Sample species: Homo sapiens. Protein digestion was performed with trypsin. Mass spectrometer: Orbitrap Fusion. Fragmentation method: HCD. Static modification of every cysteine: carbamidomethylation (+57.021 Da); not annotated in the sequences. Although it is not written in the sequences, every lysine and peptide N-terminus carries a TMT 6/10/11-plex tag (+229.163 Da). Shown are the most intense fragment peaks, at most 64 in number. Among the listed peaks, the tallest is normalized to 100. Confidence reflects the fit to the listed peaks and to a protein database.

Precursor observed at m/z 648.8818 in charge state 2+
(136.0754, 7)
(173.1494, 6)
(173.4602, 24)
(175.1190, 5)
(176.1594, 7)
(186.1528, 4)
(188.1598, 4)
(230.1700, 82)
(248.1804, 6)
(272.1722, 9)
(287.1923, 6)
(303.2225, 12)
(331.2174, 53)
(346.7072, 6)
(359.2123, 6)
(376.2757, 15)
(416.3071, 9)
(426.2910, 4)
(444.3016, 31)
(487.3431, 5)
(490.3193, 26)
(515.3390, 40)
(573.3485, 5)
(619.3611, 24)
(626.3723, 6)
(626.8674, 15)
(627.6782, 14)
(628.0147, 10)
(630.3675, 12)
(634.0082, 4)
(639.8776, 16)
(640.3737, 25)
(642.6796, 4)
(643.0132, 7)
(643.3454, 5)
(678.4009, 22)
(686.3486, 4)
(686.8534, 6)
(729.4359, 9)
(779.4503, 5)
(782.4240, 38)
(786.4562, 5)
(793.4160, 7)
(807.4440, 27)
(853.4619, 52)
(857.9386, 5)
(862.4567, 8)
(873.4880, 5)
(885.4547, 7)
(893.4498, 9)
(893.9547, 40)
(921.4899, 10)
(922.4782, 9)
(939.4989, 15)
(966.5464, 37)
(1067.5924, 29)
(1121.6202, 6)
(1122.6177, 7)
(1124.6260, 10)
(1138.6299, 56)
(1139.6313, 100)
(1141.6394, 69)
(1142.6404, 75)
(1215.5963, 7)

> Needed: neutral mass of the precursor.
1295.749 Da; that is (m/z − 1.00728) times 2.

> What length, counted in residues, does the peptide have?
Residue count: 7.

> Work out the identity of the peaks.
m/z 376.2757: y1
m/z 490.3193: y2
m/z 619.3611: y3
m/z 782.4240: y4
m/z 853.4619: y5
m/z 966.5464: y6
m/z 331.2174: b1
m/z 444.3016: b2
m/z 515.3390: b3
m/z 678.4009: b4
m/z 807.4440: b5
m/z 921.4899: b6
m/z 426.2910: b2-H2O
m/z 303.2225: a1
m/z 416.3071: a2
m/z 487.3431: a3
m/z 779.4503: a5
m/z 639.8776: precursor-H2O++
m/z 640.3737: precursor-NH3++
m/z 136.0754: Imm-Y
m/z 230.1700: cleaved tag

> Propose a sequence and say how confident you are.
TIAYENK, 99%

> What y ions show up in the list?
y1, y2, y3, y4, y5 and y6.